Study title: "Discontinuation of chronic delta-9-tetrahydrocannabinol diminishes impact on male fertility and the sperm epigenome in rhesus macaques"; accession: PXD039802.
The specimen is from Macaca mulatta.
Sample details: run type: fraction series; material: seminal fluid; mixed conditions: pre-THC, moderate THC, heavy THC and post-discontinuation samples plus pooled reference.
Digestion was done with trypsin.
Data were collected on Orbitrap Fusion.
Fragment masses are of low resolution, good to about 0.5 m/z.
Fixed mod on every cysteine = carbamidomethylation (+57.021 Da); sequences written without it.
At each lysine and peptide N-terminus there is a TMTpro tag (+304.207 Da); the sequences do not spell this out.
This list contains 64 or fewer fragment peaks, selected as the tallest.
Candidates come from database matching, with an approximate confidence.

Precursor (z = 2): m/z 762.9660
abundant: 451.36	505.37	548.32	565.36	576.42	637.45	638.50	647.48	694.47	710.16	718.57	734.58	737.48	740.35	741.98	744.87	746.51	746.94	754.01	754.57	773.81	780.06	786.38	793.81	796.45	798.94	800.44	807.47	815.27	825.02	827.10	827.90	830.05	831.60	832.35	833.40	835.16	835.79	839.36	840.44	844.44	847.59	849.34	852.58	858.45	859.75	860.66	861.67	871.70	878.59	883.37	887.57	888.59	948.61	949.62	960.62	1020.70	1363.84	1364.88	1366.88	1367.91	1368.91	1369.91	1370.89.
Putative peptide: SLAAALENK 99%
Modifications: only the fixed ones; Theoretical neutral mass: 1523.9168 Da; Precursor error: +0.4 ppm; Intensity explained: 31%; Backbone bonds with an ion: 7 of 8; Source protein: Glutathione hydrolase (LOC700936, A0A5F7ZVA7); Taxon: Macaca mulatta; Measured neutral mass: 1523.917 Da; Residues the ladder does not order: S1-L2
Fragment matches: {"b(5)": 718.57, "b(3)": 576.42, "y(6)": 949.62, "b(6)": 831.60, "y(5)": 878.59, "y(4)": 807.47, "y(2)": 565.36, "b(4)": 647.48, "y(3)": 694.47, "y(7)": 1020.70, "b(7)": 960.62, "b(2)": 505.37, "precursor-H2O 2+": 754.01, "y(1)": 451.36}